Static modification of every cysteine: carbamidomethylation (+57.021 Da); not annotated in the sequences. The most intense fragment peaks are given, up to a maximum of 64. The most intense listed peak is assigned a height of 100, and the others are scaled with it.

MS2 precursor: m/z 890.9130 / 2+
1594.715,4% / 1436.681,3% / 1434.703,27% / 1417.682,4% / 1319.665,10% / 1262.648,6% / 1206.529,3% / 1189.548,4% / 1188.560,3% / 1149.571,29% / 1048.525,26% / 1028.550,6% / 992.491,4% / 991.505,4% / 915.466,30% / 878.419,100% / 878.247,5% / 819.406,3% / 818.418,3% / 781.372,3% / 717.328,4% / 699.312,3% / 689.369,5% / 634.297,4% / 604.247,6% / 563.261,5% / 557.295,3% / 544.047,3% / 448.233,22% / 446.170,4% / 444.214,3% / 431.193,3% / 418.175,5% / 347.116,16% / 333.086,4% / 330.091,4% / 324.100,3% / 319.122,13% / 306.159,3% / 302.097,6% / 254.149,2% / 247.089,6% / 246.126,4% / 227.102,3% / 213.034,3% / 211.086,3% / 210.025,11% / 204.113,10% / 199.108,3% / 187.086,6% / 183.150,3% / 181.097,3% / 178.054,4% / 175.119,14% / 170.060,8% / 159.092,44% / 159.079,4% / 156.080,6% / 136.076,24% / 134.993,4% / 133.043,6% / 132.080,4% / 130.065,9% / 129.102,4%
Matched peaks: 175.12: y1+ +R | 306.16: y2+ +M | 448.23: y4+ +AA | 563.26: y5+ +D | 634.30: y6+ +A | 781.37: y7+ +F | 878.42: y8+ +P | 991.51: y9+ +I | 1048.53: y10+ +G | 1149.57: y11+ +T | 1262.65: y12+ +L | 1319.67: y13+ +G | 1434.70: y14+ +D | 347.12: b2+ +WC | 1417.68: y14-NH3+ | 319.12: a2+ | 333.09: internal CDG | 431.19: internal PFAD | 446.17: internal CDGL | 133.04: immonium C(cam) | 159.09: immonium W
Candidate peptides:
- WCDGLTGIPFADAAMR: very high
Formula: C78H117N21O23S2
Mass error: +2.3 ppm
Bond coverage: 13 of 15
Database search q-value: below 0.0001

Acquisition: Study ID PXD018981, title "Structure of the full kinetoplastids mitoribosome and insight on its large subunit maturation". The study covers Leishmania tarentolae and Trypanosoma cruzi cruzi. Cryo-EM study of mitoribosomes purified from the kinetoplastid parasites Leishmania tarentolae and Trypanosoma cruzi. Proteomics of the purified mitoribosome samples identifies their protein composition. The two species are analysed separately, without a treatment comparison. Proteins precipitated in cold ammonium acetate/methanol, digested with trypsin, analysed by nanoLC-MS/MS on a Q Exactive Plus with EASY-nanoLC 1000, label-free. For digestion, trypsin was used. Which fragmentation method? HCD.